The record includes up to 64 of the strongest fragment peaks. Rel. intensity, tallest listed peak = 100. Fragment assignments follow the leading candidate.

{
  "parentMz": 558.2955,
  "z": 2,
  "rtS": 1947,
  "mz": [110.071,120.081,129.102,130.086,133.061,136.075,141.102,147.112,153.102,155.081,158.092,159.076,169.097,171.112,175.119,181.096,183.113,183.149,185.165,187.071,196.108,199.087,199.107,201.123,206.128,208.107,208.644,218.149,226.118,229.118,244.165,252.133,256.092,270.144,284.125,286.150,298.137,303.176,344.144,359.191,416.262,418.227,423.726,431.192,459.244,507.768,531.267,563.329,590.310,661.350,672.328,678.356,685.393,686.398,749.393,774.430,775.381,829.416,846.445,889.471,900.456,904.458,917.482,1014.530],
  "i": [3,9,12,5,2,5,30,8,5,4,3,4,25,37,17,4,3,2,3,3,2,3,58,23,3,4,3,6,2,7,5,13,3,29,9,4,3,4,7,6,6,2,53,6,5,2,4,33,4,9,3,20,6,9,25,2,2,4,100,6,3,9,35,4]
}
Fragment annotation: 120.081 (imm(F)); 141.102 (PA-CO internal); 158.092 (y1-NH3+); 159.076 (AD-CO internal); 169.097 (PA internal); 171.112 (a2+); 175.119 (y1+); 181.096 (b2-H2O+); 187.071 (AD internal); 199.107 (b2+); 252.133 (b3-H2O+); 270.144 (b3+); 284.125 (PAD internal); 286.150 (y2-NH3+); 303.176 (y2+); 416.262 (y3+); 423.726 (y7++); 431.192 (PADF internal); 459.244 (y8++); 507.768 (y9++); 563.329 (y4+); 678.356 (y5+); 749.393 (y6+); 829.416 (y7-NH3+); 846.445 (y7+); 900.456 (y8-NH3+); 917.482 (y8+); 1014.530 (y9+)
Possible sequences:
1. TPAPADFIQR | high
Molecular formula: C50H78N14O15; Matched intensity: 74%; Backbone bonds with an ion: 9 of 9; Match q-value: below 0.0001; Observed mass: 1114.576 Da; Residues the ladder does not order: none

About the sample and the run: Proteins were digested with trypsin. Fragmentation was carried out by HCD, with Q Exactive as the instrument.